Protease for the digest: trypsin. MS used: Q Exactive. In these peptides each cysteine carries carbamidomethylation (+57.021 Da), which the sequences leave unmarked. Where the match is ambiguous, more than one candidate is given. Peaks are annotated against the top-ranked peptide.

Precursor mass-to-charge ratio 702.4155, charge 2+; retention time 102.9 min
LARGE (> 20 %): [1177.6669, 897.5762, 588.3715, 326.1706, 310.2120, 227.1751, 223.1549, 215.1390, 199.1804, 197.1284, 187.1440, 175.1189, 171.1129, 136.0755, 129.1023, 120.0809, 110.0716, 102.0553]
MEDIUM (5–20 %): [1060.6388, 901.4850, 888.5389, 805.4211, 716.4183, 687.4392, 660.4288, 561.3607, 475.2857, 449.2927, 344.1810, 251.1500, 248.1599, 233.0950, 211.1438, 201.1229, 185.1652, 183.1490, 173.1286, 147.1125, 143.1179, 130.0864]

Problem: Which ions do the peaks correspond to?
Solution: 102.06 imm(E), 129.10 y1-18, 130.09 y1-17, 136.08 imm(Y), 147.11 y1, 183.15 int. PL-28, 187.14 a2, 197.13 b2-18, 211.14 int. PL, 215.14 b2, 310.21 int. PLV, 326.17 b3-18, 344.18 b3, 449.29 y8^2, 475.29 y4, 588.37 y5, 687.44 y6, 897.58 y8, 1060.64 y9

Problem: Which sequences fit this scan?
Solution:
1. LTEYPLVINTLK	0.90

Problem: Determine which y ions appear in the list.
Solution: y1, y4, y5, y6, y8 and y9.

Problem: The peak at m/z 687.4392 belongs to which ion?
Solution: The ion y6 accounts for m/z 687.4392: the last 6 residues (VINTLK), charge 1+.

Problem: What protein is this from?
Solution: Dpy-19-like 1, like (H. sapiens) (dpy19l1l, A0A8P4G7L2), residues 140 to 151.